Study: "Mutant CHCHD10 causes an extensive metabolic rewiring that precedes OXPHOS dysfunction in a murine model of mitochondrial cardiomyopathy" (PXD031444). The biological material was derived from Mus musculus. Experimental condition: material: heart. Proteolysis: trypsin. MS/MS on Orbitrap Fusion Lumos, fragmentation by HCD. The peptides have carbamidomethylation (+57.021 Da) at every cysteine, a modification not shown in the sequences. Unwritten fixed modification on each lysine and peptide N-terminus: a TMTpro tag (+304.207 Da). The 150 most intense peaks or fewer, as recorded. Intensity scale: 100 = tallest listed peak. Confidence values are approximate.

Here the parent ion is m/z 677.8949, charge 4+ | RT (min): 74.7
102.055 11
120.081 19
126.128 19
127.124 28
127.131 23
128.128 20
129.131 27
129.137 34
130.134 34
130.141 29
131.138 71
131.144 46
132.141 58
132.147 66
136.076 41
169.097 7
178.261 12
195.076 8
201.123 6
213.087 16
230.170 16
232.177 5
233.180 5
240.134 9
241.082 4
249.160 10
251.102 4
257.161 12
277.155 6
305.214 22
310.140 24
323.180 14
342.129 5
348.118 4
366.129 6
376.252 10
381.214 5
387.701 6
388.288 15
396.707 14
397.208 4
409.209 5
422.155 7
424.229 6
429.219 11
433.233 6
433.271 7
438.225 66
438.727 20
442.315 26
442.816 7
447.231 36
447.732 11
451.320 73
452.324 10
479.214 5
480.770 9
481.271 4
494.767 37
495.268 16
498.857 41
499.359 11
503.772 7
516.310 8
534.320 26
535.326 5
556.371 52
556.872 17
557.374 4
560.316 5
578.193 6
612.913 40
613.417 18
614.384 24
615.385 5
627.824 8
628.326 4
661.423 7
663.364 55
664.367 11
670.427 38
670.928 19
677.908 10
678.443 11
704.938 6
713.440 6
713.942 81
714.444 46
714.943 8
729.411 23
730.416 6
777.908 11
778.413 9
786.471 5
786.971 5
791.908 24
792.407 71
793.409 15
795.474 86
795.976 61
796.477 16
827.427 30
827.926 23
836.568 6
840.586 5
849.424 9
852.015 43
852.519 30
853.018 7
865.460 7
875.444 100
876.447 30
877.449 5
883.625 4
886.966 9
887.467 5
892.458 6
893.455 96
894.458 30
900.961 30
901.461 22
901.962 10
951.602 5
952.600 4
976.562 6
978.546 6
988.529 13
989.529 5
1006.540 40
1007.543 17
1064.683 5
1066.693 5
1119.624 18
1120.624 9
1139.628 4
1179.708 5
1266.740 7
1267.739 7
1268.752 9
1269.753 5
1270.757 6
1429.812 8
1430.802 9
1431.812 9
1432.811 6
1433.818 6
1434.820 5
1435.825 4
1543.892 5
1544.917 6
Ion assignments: [(451.320, "y1"), (883.625, "y2"), (442.315, "y2²⁺"), (498.857, "y3²⁺"), (556.371, "y4²⁺"), (612.913, "y5²⁺"), (670.427, "y6²⁺"), (713.942, "y7²⁺"), (795.474, "y8²⁺"), (852.015, "y9²⁺"), (376.252, "b1"), (433.271, "b2"), (534.320, "b3"), (663.364, "b4"), (792.407, "b5"), (893.455, "b6"), (1006.540, "b7"), (1119.624, "b8"), (661.423, "y6-H2O²⁺"), (704.938, "y7-H2O²⁺"), (786.471, "y8-H2O²⁺"), (516.310, "b3-H2O"), (875.444, "b6-H2O"), (988.529, "b7-H2O"), (865.460, "a6"), (978.546, "a7"), (249.160, "internal-LY-CO"), (251.102, "internal-YS"), (277.155, "internal-LY"), (348.118, "internal-YSD-H2O"), (366.129, "internal-YSD"), (479.214, "internal-LYSD"), (102.055, "immonium E"), (136.076, "immonium Y"), (305.214, "tag ion"), (126.128, "reporter"), (127.124, "reporter"), (127.131, "reporter"), (128.128, "reporter"), (129.131, "reporter"), (129.137, "reporter"), (130.134, "reporter"), (130.141, "reporter"), (131.138, "reporter"), (131.144, "reporter"), (132.141, "reporter"), (132.147, "reporter"), (442.816, "y2²⁺ M+1"), (452.324, "y1 M+1"), (499.359, "y3²⁺ M+1"), (535.326, "b3 M+1"), (556.872, "y4²⁺ M+1"), (557.374, "y4²⁺ M+2"), (613.417, "y5²⁺ M+1"), (664.367, "b4 M+1"), (670.928, "y6²⁺ M+1"), (714.444, "y7²⁺ M+1"), (714.943, "y7²⁺ M+2"), (786.971, "y8-H2O²⁺ M+1"), (793.409, "b5 M+1"), (795.976, "y8²⁺ M+1"), (796.477, "y8²⁺ M+2"), (852.519, "y9²⁺ M+1"), (853.018, "y9²⁺ M+2"), (876.447, "b6-H2O M+1"), (877.449, "b6-H2O M+2"), (894.458, "b6 M+1"), (989.529, "b7-H2O M+1"), (1007.543, "b7 M+1"), (1120.624, "b8 M+1")]
Best candidate: AGTEETILYSDIDLKK
Chance of being right: 0.99
Modifications: only the fixed ones
Precursor mass error: +1.5 ppm
Intensity explained: 68%
Bond coverage: 15 of 15
Protein match: Omega-amidase NIT2 (Nit2, Q9JHW2)
Position in protein: 235-250
Species: Mus musculus
Measured neutral mass: 2707.550 Da
Residues whose order the peaks leave open: none